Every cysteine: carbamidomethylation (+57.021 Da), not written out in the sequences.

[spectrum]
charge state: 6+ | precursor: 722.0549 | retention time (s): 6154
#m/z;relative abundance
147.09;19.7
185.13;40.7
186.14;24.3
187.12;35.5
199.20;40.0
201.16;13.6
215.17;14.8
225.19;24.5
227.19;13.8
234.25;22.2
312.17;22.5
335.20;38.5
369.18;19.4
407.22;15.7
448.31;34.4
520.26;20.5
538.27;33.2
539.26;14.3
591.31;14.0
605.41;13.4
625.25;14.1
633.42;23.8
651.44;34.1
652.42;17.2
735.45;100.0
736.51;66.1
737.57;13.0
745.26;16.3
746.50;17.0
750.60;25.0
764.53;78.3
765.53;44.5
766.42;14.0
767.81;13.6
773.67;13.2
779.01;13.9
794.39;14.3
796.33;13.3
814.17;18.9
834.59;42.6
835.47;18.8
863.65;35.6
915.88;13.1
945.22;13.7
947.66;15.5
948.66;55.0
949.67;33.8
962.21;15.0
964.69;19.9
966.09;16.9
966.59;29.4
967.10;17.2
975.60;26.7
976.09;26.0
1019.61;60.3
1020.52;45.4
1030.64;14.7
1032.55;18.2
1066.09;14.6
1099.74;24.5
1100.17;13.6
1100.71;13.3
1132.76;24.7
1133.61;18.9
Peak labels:
735.45  y7
764.53  b7
1019.61  y10
948.66  y9
1020.52  y10 isotope
765.53  b7 isotope
834.59  y8
199.20  a2
335.20  y3
863.65  b8
448.31  y4
651.44  b6
949.67  y9 isotope
538.27  b5
1132.76  y11
1099.74  y21^2+
633.42  b6-18
234.25  y2
520.26  b5-18
964.69  b9
147.09  y1
1133.61  y11 isotope
835.47  y8 isotope
652.42  b6 isotope
746.50  b7-18
966.09  y18^2+
539.26  b5 isotope
227.19  b2
Proposed peptide: LLSHSLLVTLACHHPSDFTPAVHASLDKFLANVSTVLTSK
Posterior probability: 0.99
Chemical formula: C195H312N52O57S
Theoretical neutral mass: 4326.2835 Da
Explained intensity: 57%
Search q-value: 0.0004
Neutral mass: 4326.286 Da
Order not shown by the fragments: S3-S5, L10-T19, P20-V22, H23-F29, S34-V36

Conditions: Enzyme used for proteolysis: trypsin. Tandem mass spectra were obtained by HCD. MS2 resolution: low (0.5 m/z tolerance).